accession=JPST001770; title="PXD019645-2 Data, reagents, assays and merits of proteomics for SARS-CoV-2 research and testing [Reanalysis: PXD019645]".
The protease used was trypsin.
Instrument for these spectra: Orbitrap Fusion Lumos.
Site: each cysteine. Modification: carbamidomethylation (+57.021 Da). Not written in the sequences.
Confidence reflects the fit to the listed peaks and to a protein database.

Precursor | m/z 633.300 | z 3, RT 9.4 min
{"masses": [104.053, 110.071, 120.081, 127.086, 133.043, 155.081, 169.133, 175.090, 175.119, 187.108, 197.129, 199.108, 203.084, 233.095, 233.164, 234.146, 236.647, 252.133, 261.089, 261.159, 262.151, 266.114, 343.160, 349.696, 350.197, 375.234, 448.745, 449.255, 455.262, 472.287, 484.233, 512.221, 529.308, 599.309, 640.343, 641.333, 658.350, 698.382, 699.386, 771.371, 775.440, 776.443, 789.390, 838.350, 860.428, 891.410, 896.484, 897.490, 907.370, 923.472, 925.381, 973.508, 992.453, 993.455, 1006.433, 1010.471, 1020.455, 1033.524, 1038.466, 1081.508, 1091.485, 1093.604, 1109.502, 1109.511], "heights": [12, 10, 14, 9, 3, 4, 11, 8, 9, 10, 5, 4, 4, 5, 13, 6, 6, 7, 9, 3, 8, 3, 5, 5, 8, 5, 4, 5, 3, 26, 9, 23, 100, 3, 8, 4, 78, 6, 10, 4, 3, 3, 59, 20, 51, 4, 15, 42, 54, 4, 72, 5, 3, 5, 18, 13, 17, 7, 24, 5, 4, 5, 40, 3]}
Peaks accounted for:
| m/z | ion |
|---|---|
| 104.053 | Imm-M |
| 110.071 | Imm-H |
| 127.086 | int GP-CO |
| 133.043 | a1 |
| 155.081 | int GP |
| 175.090 | int AM-CO |
| 175.119 | y1 |
| 203.084 | int AM |
| 233.095 | int ME-CO |
| 236.647 | y4++ |
| 261.089 | int ME |
| 262.151 | y2 |
| 375.234 | y3 |
| 455.262 | y4-NH3 |
| 472.287 | y4 |
| 529.308 | y5 |
| 640.343 | y6-H2O |
| 658.350 | y6 |
| 789.390 | y7 |
| 838.350 | b7 |
| 860.428 | y8 |
| 907.370 | b8-H2O |
| 925.381 | b8 |
| 973.508 | y9 |
| 1010.471 | a9 |
| 1020.455 | b9-H2O |
| 1038.466 | b9 |
| 1081.508 | a10 |
| 1091.485 | b10-H2O |
| 1109.502 | b10 |
Best candidate: CTLHPNDSLAMEGPLSR
Match confidence: 0.99
PTMs: only the fixed ones
Theoretical neutral mass: 1896.8822 Da
Matched intensity: 71%
Bond coverage: 10 of 16